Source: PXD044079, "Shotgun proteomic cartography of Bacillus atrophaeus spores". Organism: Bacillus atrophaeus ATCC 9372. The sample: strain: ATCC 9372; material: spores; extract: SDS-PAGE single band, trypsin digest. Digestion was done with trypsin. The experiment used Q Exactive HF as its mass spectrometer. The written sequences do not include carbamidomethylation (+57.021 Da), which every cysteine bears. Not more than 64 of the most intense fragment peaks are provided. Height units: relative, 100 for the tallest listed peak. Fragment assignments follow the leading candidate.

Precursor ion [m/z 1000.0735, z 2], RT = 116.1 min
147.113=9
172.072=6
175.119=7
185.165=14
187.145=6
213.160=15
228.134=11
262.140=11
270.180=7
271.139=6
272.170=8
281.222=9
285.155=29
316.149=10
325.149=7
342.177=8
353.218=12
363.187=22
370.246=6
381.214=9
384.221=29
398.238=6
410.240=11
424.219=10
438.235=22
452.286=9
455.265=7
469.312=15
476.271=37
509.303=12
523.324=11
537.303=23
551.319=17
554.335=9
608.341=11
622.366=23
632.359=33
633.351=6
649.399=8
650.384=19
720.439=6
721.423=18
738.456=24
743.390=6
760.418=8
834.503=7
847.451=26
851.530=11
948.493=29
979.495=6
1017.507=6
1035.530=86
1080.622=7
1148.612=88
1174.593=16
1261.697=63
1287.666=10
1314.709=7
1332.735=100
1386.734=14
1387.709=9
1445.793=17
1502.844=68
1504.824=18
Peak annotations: 147.113 y1 | 262.140 y2 | 363.187 y3 | 476.271 y4 | 632.359 y6 | 760.418 y7 | 847.451 y8 | 948.493 y9 | 1035.530 y10 | 1148.612 y11 | 1261.697 y12 | 1332.735 y13 | 1502.844 y15 | 213.160 b2 | 384.221 b4 | 554.335 b6 | 738.456 b8 | 851.530 b9 | 743.390 y7-NH3 | 1017.507 y10-H2O | 1314.709 y13-H2O | 537.303 b6-NH3 | 649.399 b7-H2O | 650.384 b7-NH3 | 720.439 b8-H2O | 721.423 b8-NH3 | 834.503 b9-NH3 | 185.165 a2 | 172.072 int. NG | 228.134 int. LN | 270.180 int. GVL | 285.155 int. LNG | 342.177 int. NGLG | 398.238 int. LNGL
Plausible peptides:
* VLNGLGIAILSTSQGVLTDK - confident, 99%
Modifications: none
Calculated monoisotopic mass: 1998.1361 Da
Error: -1.8 ppm
Share of listed intensity explained: 72%
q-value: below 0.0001